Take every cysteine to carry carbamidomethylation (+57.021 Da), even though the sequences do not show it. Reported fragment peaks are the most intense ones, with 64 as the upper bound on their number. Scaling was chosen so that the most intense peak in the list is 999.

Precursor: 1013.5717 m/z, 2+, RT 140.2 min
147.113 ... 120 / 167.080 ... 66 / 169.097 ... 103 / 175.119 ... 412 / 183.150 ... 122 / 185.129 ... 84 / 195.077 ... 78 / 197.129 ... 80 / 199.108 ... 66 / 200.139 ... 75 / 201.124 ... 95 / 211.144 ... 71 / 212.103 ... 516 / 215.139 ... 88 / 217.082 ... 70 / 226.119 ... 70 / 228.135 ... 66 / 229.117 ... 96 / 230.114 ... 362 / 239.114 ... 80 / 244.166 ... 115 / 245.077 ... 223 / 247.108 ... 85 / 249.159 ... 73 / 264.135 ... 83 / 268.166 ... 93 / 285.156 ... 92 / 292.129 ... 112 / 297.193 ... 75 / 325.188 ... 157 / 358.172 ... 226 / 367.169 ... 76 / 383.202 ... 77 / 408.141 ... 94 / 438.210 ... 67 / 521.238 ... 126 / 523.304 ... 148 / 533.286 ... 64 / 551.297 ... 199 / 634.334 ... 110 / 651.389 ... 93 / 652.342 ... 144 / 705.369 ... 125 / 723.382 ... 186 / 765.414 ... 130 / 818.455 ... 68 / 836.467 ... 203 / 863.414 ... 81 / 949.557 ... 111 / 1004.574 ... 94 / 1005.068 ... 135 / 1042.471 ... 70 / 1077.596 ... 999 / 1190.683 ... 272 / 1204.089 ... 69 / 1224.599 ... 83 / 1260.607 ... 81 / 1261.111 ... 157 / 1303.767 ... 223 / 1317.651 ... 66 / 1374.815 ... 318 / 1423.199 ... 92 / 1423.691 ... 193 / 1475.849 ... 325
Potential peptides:
1. IATAGHTALIPLSESLYIR (prob. 0.90)
Error: +1.5 ppm
Intensity explained: 61%
Bonds covered: 8 of 18
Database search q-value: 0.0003
Labelled peaks: 175.119: y1, 183.150: internal IP-CO, 185.129: b2, 201.124: internal LS, 211.144: internal IP, 212.103: internal TAG-H2O, 217.082: internal SE, 230.114: internal TAG, 239.114: internal HT, 268.166: b3-H2O, 523.304: a6, 533.286: b6-H2O, 551.297: b6, 634.334: b7-H2O, 651.389: y5, 652.342: b7, 705.369: b8-H2O, 723.382: b8, 818.455: b9-H2O, 836.467: b9, 949.557: b10, 1004.574: parent-H2O 2+, 1005.068: parent-NH3 2+, 1077.596: y9, 1190.683: y10, 1303.767: y11, 1374.815: y12, 1475.849: y13

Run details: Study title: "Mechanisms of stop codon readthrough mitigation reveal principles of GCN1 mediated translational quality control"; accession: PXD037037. Species listed for the study: Caenorhabditis elegans and Homo sapiens. The digestion used trypsin. For these measurements the instrument was Q Exactive HF and fragmentation was done by HCD.